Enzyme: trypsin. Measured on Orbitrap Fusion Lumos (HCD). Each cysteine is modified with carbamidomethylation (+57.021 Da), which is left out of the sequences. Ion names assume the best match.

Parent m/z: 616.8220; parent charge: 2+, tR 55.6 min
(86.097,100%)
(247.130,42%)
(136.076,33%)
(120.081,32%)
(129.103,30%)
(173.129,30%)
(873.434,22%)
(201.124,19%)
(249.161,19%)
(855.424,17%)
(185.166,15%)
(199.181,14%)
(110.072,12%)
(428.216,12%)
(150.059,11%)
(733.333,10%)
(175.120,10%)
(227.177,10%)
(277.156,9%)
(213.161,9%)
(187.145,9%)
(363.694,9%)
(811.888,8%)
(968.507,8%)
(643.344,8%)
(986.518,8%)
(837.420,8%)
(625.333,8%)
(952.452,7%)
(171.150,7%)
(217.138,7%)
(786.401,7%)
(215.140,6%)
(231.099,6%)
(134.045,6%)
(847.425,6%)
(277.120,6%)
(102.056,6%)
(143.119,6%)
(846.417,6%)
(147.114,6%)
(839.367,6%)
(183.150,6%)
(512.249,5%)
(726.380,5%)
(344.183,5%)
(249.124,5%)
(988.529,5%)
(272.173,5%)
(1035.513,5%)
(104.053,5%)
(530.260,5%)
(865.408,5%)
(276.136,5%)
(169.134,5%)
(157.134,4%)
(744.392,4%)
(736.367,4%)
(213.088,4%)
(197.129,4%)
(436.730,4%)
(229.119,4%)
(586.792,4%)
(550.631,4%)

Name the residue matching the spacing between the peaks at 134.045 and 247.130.
Peak-to-peak difference 113.085; matches leucine or isoleucine (L/I), residue mass 113.084.

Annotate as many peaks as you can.
86.097 imm(L/I), 247.130 y2, 173.129 a2, 873.434 b9, 201.124 b2, 855.424 b9-H2O, 199.181 internal-IL-CO, 227.177 internal-IL, 187.145 internal-IT-CO, 968.507 b10-H2O, 643.344 b7, 986.518 b10, 625.333 b7-H2O, 215.140 internal-IT, 231.099 internal-TE, 134.045 y1, 102.056 imm(E), 512.249 b6-H2O, 726.380 b8-H2O, 344.183 internal-ITE, 530.260 b6, 744.392 b8, 213.088 internal-TE-H2O, 197.129 internal-IT-H2O, 229.119 y2-H2O

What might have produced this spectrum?
#1 TVGSGQITEILD (confidence 0.99)

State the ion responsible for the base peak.
At m/z 86.097 the ion is imm(L/I), which denotes the immonium ion of leucine or isoleucine.